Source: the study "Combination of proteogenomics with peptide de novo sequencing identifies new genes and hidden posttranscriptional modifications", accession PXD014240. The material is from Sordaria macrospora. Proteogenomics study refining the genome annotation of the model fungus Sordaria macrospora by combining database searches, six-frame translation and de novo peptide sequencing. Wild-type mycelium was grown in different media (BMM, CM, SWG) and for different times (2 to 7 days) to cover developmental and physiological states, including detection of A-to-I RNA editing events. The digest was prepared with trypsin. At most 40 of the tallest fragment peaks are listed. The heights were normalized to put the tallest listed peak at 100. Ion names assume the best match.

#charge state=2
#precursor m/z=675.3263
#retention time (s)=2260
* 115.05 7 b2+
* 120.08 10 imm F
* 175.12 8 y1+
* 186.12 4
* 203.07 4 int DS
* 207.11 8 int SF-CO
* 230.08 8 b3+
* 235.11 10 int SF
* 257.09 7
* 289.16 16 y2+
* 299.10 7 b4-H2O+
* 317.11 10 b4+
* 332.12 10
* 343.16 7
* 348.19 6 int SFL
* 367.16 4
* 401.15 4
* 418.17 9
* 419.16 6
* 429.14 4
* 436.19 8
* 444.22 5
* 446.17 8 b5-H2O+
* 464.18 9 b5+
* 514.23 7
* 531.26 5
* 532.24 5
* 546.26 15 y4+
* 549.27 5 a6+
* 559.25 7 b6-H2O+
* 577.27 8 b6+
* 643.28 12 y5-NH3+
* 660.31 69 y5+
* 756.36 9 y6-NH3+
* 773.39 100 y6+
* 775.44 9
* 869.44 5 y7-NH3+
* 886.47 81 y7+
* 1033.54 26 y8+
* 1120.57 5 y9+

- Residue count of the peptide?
  A total of 12 residues.

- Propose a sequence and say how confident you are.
  GGDSFLLNQENR
Probability: 99%